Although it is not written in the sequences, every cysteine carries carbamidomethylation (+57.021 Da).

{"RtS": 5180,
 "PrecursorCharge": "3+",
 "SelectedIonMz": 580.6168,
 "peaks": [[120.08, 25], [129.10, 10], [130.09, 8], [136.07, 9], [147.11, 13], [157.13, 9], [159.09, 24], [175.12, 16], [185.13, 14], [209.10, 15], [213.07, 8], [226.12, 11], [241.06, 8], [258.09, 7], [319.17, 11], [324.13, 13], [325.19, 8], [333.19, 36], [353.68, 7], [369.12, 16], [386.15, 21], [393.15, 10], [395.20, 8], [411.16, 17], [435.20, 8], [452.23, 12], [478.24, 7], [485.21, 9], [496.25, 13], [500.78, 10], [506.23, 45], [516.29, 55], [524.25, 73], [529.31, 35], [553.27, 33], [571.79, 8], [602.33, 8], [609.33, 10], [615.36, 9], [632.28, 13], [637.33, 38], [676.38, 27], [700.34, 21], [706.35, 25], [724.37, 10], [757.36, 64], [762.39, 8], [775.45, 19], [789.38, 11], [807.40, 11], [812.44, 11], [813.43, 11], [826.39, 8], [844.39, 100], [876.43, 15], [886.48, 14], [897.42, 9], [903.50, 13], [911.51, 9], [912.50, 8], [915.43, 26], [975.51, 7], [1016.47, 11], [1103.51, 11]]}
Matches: {"HADSLLSTASGFTNYR": "99%"}
Molecular formula: C75H114N22O26
Monoisotopic mass: 1738.8275 Da
Bonds covered: 13 of 15
Observed mass: 1738.829 Da
Fragment assignments:
y7+	844.39
b5+	524.25
y6+	757.36
b5-H2O+	506.23
b6+	637.33
y4+	553.27
y8+	915.43
imm F	120.08
b7-H2O+	706.35
y5+	700.34
b4+	411.16
y1+	175.12
b2+	209.10
a5+	496.25
b3+	324.13
y3+	452.23
b6++	319.17
b8-H2O+	807.40
y10+	1103.51
y9+	1016.47
b7+	724.37
b4-H2O+	393.15
a6+	609.33
imm Y	136.07
y8-H2O+	897.42
y7-H2O+	826.39
y3-NH3+	435.20
b7-H2O++	353.68

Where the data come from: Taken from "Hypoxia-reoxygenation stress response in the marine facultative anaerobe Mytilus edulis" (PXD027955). The sample material stems from Mytilus edulis. Experimental condition: material: digestive gland mitochondria; extract: phosphoprotein enrichment; treatment: normoxic control. The enzyme used for digestion was trypsin. Instrument | Q Exactive.